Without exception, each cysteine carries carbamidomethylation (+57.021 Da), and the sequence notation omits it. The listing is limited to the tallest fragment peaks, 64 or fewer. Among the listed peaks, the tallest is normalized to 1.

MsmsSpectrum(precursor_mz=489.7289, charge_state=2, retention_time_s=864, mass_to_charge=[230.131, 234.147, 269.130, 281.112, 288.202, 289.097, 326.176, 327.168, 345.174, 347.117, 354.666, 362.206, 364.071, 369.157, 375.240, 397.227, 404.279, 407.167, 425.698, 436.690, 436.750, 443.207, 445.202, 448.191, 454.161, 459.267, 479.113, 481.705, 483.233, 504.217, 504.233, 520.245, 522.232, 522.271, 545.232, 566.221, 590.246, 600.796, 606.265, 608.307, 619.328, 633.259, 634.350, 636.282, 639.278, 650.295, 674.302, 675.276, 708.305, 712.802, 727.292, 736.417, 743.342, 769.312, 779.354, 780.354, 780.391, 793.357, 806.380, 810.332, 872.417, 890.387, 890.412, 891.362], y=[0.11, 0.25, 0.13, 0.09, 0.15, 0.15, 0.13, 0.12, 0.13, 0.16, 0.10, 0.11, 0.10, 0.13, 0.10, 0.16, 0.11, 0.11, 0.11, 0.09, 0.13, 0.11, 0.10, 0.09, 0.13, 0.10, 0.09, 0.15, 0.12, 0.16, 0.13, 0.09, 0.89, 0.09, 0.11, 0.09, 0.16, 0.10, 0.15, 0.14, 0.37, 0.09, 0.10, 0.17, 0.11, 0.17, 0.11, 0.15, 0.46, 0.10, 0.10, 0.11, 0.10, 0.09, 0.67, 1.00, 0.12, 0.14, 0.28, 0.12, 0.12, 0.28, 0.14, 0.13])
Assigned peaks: y2 (234.147) | y3 (362.206) | y4 (522.232) | y5 (708.305) | y5++ (354.666) | y6 (779.354) | y3-NH3 (345.174) | y4-H2O (504.217) | y7-NH3 (890.387) | y7-H2O++ (445.202) | b6-H2O (727.292)
Suggested sequence: AQAWCQSK (prob. 0.98)
PTMs: only the fixed ones | Precursor error: +4.4 ppm | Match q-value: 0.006 | Order not fixed by the main ion series: A1-Q2, S7-K8

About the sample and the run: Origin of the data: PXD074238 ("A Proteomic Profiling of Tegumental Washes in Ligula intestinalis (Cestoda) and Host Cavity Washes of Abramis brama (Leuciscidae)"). Washes in PBS with protease inhibitors; SDS lysis, TCEP reduction, chloroacetamide alkylation, S-Trap trypsin digestion; nano-LC on Aurora C18 column, 70-min gradient; timsTOF Pro positive-mode DDA-PASEF. Sample details: extract: PBS wash with protease inhibitors. Proteins were digested with trypsin. Which instrument? timsTOF Pro.